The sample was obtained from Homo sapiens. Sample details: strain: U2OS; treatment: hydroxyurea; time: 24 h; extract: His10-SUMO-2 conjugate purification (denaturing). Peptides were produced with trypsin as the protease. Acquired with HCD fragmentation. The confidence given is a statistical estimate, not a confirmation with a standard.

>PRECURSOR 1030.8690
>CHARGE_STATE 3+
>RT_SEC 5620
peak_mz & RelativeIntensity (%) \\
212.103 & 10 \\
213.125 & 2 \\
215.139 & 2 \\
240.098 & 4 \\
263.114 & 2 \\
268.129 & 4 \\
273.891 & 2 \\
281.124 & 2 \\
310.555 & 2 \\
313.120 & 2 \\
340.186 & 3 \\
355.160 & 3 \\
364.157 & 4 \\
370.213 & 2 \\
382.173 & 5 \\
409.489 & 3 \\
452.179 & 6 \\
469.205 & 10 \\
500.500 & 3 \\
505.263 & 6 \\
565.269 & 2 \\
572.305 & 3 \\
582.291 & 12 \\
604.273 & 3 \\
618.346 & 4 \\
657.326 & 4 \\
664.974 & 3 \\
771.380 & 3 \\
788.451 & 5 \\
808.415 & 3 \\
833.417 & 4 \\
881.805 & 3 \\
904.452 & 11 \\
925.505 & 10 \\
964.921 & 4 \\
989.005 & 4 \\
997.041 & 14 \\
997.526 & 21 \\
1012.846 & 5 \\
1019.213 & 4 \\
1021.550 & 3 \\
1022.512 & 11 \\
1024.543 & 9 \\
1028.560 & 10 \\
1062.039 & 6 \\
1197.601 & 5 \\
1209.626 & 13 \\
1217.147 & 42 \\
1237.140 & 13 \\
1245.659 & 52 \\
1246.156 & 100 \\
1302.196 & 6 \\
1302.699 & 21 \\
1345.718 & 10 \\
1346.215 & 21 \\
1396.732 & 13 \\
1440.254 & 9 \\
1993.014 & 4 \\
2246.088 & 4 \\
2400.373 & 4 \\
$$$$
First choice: NPSTSLGPTLEPEEVVN[Deamidated]RLMHGILTEQK
How sure: 85%
Alternatives: NPSTSLGPTLEPEEVVNRLMHGILTEQK isolated at M+1 (5%)
Deamidation and a 13C precursor both add about 1 Da.
Intensity explained: 51%
Bonds covered: 12 of 27
Protein's organism: Homo sapiens
Measured neutral mass: 3089.585 Da
Residues whose order the peaks leave open: N1-P2, P8-L10, P12-M20, G22-I23, T25-K28
Annotation for the first candidate: 1246.16 (y22^2), 1302.70 (y23^2), 1346.22 (y24^2), 997.53 (y17^2), 1237.14 (b23^2), 1396.73 (y25^2), 582.29 (b6-H2O), 469.21 (b5-H2O), 925.51 (y8), 212.10 (b2), 1440.25 (y26^2), 1062.04 (y18^2), 505.26 (y4), 382.17 (b4-H2O), 788.45 (y7), 657.33 (b7), 618.35 (y5), 989.01 (y17-NH3^2), 340.19 (LEP internal), 281.12 (b3-H2O), 215.14 (TL internal)